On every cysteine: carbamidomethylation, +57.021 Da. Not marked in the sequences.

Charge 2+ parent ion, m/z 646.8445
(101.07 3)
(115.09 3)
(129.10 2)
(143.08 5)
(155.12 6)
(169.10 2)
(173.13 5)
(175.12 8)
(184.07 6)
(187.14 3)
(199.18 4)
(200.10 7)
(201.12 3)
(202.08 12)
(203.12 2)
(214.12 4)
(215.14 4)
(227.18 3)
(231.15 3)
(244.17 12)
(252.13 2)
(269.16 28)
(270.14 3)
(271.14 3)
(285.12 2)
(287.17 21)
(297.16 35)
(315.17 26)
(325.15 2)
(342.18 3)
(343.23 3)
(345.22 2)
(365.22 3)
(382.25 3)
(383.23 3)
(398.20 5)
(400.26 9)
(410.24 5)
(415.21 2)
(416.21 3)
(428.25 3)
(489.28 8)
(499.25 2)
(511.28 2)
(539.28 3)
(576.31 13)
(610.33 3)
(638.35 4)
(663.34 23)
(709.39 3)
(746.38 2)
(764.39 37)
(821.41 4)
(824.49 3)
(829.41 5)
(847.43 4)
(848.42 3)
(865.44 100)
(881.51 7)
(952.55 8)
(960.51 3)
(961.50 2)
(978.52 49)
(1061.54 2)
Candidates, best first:
1. GGSIITTSSGSGLR: 99%
Modifications: none
Monoisotopic mass: 1291.6732 Da
Error: +1.0 ppm
Backbone bonds with an ion: 9 of 13
From protein: Short-chain dehydrogenase, SDR family (FRAAL0322, Q0RTV0)
Species: Frankia alni
Precursor neutral mass: 1291.674 Da
Interpreted peaks: 173.13 is internal SI-CO; 175.12 is y1; 184.07 is b3-H2O; 187.14 is internal IT-CO; 199.18 is internal II-CO; 201.12 is internal SI; 202.08 is b3; 215.14 is internal IT; 227.18 is internal II; 287.17 is a4; 297.16 is b4-H2O; 315.17 is b4; 345.22 is y3; 400.26 is a5; 410.24 is b5-H2O; 428.25 is b5; 489.28 is y5; 511.28 is b6-H2O; 576.31 is y6; 663.34 is y7; 746.38 is y8-H2O; 764.39 is y8; 847.43 is y9-H2O; 865.44 is y9; 960.51 is y10-H2O; 961.50 is y10-NH3; 978.52 is y10
Likely also present: AAAQAGPDAVVVPK [z=2] - 143.08 is b2; 214.12 is b3; 244.17 is y2; 342.18 is b4; 343.23 is y3; 824.49 is y8; 881.51 is y9; 952.55 is y10

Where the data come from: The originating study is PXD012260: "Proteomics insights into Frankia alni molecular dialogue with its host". The sample was sourced from Frankia alni ACN14a. Recorded for this sample: strain: ACN14a. Enzyme: trypsin. Source instrument: Q Exactive.